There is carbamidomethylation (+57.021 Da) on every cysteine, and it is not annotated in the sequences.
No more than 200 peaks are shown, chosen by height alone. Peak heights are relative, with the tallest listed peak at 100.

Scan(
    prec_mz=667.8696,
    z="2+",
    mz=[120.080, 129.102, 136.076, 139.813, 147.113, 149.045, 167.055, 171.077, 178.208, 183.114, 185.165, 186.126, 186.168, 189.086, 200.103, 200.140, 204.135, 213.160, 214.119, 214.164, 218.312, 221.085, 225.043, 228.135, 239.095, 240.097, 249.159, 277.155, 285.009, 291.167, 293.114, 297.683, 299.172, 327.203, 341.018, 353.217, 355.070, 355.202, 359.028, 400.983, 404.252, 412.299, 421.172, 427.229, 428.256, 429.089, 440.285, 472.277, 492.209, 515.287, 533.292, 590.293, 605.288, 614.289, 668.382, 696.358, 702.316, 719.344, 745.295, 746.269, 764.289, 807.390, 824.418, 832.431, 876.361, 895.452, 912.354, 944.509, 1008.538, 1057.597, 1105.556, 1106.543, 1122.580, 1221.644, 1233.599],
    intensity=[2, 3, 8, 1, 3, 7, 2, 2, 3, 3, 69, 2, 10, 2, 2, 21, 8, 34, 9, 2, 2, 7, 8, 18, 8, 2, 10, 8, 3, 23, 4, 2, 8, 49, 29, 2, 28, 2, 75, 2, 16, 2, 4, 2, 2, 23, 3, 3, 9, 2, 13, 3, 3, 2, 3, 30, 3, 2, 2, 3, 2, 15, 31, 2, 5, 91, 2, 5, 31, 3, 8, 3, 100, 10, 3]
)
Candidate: IVNLAQYEISGK
Probability: 99%
Chemical formula: C60H99N15O19; Monoisotopic mass: 1333.7242 Da; Intensity explained: 69%; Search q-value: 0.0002; Source protein: Alpha-tocopherol transfer protein-like (LOC113506549, A0A7E5WWH2); Location: 83-94; Species: Trichoplusia ni; Order taken from the database: none
Ion assignments: {"129.102": "y1-H2O", "136.076": "Imm-Y", "147.113": "y1", "185.165": "a2", "186.126": "y2-H2O", "186.168": "a2 isotope", "200.103": "AQ internal", "200.140": "NL-CO internal", "204.135": "y2", "213.160": "b2", "214.119": "VN internal", "214.164": "b2 isotope", "228.135": "NL internal", "291.167": "y3", "293.114": "YE internal", "299.172": "NLA internal", "327.203": "b3", "404.252": "y4", "421.172": "QYE internal", "427.229": "NLAQ internal", "440.285": "b4", "492.209": "AQYE internal", "515.287": "y5-H2O", "533.292": "y5", "696.358": "y6", "807.390": "y7-NH3", "824.418": "y7", "895.452": "y8", "1008.538": "y9", "1105.556": "y10-NH3", "1122.580": "y10", "1221.644": "y11"}

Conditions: Species listed for the study: Spodoptera frugiperda and Trichoplusia ni. Sample conditions: strain: High Five; material: cells; extract: tryptic peptides, high pH reversed-phase prefractionated; method: MaxQuant Andromeda peak list, HCD FTMS. The proteins had been digested by trypsin. Fragments with a clear isotope pattern were recalculated as singly charged ions.